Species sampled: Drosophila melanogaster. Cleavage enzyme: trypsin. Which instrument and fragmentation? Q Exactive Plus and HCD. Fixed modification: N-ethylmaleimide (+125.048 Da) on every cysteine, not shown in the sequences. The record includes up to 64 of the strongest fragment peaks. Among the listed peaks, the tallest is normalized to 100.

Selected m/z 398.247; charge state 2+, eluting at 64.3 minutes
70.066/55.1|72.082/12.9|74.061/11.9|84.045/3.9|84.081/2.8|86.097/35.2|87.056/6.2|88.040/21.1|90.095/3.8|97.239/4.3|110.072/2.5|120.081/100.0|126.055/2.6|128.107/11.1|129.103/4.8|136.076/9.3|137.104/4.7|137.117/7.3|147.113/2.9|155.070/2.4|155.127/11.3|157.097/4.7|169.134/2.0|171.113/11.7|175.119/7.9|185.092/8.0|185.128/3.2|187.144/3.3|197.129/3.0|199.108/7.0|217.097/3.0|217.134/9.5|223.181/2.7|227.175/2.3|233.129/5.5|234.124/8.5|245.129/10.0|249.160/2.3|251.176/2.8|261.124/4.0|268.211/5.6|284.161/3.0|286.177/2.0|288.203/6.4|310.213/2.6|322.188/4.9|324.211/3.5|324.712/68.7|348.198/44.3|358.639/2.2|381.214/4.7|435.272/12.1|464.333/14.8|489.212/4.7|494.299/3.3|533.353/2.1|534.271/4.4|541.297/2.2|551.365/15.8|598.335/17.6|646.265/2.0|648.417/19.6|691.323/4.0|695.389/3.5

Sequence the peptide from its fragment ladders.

Precursor neutral mass is 794.479 Da (m/z 398.247, charge state 2+).

Start at 19.018 (water plus a proton) and follow the y series from the C-terminus:
y1 155.127: +136.109 = K(+8.01)
y2 268.211: +113.084 = L/I
y4 464.333: +196.122 = possibly P + V (order not shown)
y5 551.365: +87.032 = S
y6 648.417: +97.052 = P
MH+ - last y ion: 147.07 = F

Together the steps give FPS[gap 196.122]LK[+8.0142], with each open stretch written as its mass. L is written for L/I.

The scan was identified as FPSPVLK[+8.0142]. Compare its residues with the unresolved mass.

- PV: calculated 196.121, observed 196.122
Peptide mass: 794.478 Da (calculated).

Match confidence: 0.98
Labelled peaks:
155.127 y1
268.211 y2
464.333 y4
551.365 y5
648.417 y6
324.712 y6^2
245.129 b2
137.117 y1-H2O
533.353 y5-H2O
217.134 a2
157.097 internal PS-CO
169.134 internal PV-CO
185.092 internal PS
197.129 internal PV
284.161 internal SPV
310.213 internal PVL
381.214 internal PSPV
494.299 internal PSPVL
70.066 P immonium
72.082 V immonium
86.097 L/I immonium
120.081 F immonium